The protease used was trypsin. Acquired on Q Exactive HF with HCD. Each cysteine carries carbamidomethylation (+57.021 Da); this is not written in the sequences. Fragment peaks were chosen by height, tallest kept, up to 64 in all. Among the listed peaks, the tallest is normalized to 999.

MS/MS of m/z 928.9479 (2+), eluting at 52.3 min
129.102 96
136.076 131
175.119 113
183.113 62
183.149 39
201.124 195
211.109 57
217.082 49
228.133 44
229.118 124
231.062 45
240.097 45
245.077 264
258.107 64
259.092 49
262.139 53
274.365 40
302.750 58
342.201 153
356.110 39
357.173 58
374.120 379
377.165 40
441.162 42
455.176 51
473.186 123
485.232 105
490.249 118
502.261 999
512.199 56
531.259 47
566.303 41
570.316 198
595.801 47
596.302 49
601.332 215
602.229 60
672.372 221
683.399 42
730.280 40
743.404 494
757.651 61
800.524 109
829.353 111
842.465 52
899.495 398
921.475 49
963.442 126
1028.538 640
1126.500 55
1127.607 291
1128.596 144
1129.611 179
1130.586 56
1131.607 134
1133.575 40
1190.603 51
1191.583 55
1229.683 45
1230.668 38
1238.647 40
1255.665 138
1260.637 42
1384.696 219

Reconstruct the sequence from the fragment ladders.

For precursor m/z 928.9479 and charge 2+: neutral mass 1855.881 Da.

From the C-terminus, the y series, with water plus one proton (19.018) as its origin:
y1 175.119: +156.101 = R
y 502.261: +327.142 = an unresolved gap
y 601.332: +99.071 = V
y 672.372: +71.040 = A
y 743.404: +71.032 = A
y 842.465: +99.061 = V
y 899.495: +57.030 = G
y 1028.538: +129.043 = E
y 1127.607: +99.069 = V
y 1255.665: +128.058 = Q
y 1384.696: +129.031 = E
Subtract the last y ion from the whole peptide (MH+): 472.19 = an unresolved gap

Series: b; read from: N-terminus; start: a proton (1.007):
b2 245.077: +244.070 = tentatively D + E, or M(+15.99) + P, order unknown
b3 374.120: +129.043 = E
b4 473.186: +99.066 = V
b5 602.229: +129.043 = E
b7 829.353: +227.124 = tentatively A + R, or L/I + N, or Q + V, order unknown

Together the steps give (244.070 Da)EVEQVEGVAAV(327.142 Da)R, with each open stretch written as its mass.

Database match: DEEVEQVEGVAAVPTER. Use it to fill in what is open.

- DE: calculated 244.070, observed 244.070
- PTE: calculated 327.143, observed 327.142
Whole peptide: calculated 1855.880 Da, measured 1855.881.

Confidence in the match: very high
Interpreted peaks: 502.261 -> y4, 1028.538 -> y10, 743.404 -> y7, 899.495 -> y9, 374.120 -> b3, 1127.607 -> y11, 245.077 -> b2, 672.372 -> y6, 1384.696 -> y13, 601.332 -> y5, 201.124 -> int(EV-CO), 1255.665 -> y12, 229.118 -> int(EV), 473.186 -> b4, 175.119 -> y1, 829.353 -> b7, 485.232 -> y4-NH3, 258.107 -> int(EQ), 602.229 -> b5, 211.109 -> int(EV-H2O), 842.465 -> y8, 455.176 -> b4-H2O, 259.092 -> int(EE), 217.082 -> a2, 240.097 -> int(EQ-H2O), 228.133 -> int(QV), 1238.647 -> y12-NH3, 356.110 -> b3-H2O